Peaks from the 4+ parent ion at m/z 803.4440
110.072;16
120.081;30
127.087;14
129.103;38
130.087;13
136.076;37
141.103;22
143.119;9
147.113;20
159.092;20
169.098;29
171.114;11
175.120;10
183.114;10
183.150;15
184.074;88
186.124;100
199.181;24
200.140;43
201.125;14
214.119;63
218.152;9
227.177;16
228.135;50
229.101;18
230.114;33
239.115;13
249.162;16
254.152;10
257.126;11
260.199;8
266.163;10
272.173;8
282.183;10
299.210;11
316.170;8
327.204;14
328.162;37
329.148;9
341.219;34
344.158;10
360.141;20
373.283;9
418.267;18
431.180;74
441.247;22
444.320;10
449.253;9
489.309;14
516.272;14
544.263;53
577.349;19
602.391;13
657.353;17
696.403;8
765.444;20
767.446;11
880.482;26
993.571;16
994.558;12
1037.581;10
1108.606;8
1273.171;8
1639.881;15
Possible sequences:
#1 NVNLLLGGVDPITHKPSLYWLDYLASLAK (90%)
Elemental formula: C151H236N36O41; Theoretical neutral mass: 3209.7489 Da; Error: -0.6 ppm; Matched intensity: 50%; Organism: Neurospora crassa; Residues whose order the peaks leave open: N1-V2, L5-D10, P11-K15, P16-W20, S26-L27
Ion assignments:
110.072;16 (immonium H)
120.081;30 (none)
127.087;14 (none)
129.103;38 (y1-H2O)
130.087;13 (y1-NH3)
136.076;37 (immonium Y)
141.103;22 (none)
143.119;9 (none)
147.113;20 (y1)
159.092;20 (immonium W)
169.098;29 (none)
171.114;11 (none)
175.120;10 (none)
183.114;10 (none)
183.150;15 (none)
184.074;88 (none)
186.124;100 (a2)
199.181;24 (none)
200.140;43 (y2-H2O)
201.125;14 (y2-NH3)
214.119;63 (b2)
218.152;9 (y2)
227.177;16 (none)
228.135;50 (int LGG)
229.101;18 (none)
230.114;33 (none)
239.115;13 (none)
249.162;16 (none)
254.152;10 (none)
257.126;11 (none)
260.199;8 (none)
266.163;10 (none)
272.173;8 (none)
282.183;10 (none)
299.210;11 (none)
316.170;8 (none)
327.204;14 (int VNL)
328.162;37 (b3)
329.148;9 (int GGVD)
341.219;34 (int NLL)
344.158;10 (none)
360.141;20 (none)
373.283;9 (none)
418.267;18 (y4)
431.180;74 (none)
441.247;22 (b4)
444.320;10 (none)
449.253;9 (int PITH)
489.309;14 (y5)
516.272;14 (none)
544.263;53 (none)
577.349;19 (int PITHK)
602.391;13 (y6)
657.353;17 (none)
696.403;8 (none)
765.444;20 (y7)
767.446;11 (none)
880.482;26 (y8)
993.571;16 (y9)
994.558;12 (none)
1037.581;10 (none)
1108.606;8 (y19^2+)
1273.171;8 (none)
1639.881;15 (y14)

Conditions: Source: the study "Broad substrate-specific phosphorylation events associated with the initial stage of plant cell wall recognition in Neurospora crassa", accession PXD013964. The sample under study is from Neurospora crassa. Conditions of this sample: strain: FGSC 2489; genotype: wild type; medium: Vogel's salts, pre-grown on 2% sucrose; treatment: D-xylose; dose: 2 mM; time: 2 minute. Proteins were digested with trypsin. Measured on Q Exactive.